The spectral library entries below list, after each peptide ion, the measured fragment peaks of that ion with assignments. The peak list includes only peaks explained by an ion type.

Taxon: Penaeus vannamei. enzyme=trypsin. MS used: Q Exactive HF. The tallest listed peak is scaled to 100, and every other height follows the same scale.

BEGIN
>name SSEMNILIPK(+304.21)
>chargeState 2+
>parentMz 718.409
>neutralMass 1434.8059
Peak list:
m=102.055 i=8 (immonium E)
m=157.061 i=4 (b2-H2O)
m=286.104 i=14 (b3-H2O)
m=304.114 i=10 (b3)
m=451.316 i=29 (y1)
m=532.170 i=8 (b5-NH3)
m=548.370 i=100 (y2)
m=549.195 i=4 (b5)
m=645.255 i=4 (b6-NH3)
m=661.454 i=8 (y3)
m=662.280 i=8 (b6)
m=774.542 i=9 (y4)
END
Certainty: 99%